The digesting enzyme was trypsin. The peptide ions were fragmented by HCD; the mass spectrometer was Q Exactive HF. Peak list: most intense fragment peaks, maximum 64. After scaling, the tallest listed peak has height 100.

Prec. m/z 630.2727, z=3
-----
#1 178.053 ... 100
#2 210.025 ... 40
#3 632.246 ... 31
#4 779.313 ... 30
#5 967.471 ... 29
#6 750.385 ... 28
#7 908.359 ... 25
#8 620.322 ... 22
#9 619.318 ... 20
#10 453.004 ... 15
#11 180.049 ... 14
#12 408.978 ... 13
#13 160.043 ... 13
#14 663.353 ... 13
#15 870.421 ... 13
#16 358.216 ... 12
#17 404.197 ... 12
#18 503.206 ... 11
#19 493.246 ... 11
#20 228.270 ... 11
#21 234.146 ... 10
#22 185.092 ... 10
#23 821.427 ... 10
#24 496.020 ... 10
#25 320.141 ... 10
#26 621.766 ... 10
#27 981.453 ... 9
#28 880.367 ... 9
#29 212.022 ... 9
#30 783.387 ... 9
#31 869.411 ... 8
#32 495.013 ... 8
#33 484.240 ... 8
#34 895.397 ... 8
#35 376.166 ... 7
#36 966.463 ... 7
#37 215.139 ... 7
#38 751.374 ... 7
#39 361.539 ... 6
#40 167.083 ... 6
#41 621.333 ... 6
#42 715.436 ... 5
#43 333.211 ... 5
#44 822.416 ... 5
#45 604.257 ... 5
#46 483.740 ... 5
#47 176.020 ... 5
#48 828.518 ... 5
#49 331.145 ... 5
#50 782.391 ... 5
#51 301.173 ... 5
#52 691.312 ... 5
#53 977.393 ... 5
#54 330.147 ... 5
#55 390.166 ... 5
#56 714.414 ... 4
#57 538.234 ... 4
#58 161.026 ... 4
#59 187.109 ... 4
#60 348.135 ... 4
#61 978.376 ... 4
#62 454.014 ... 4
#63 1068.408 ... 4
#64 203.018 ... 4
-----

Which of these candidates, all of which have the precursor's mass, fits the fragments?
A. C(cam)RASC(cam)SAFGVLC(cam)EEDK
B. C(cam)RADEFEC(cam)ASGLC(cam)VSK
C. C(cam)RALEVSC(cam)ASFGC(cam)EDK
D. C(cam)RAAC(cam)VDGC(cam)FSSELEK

Answer: B
Count the b and y ions that match: 0 for A, 13 for B, 0 for C and 0 for D.

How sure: almost certain
Assigned peaks: 632.246 b5 | 779.313 b6 | 750.385 y7 | 908.359 b7 | 663.353 y6 | 503.206 b4 | 493.246 y4 | 234.146 y2 | 821.427 y8 | 981.453 y9 | 880.367 a7 | 333.211 y3 | 604.257 a5 | 331.145 GLC(cam) internal | 390.166 b6^2+ | 1068.408 b8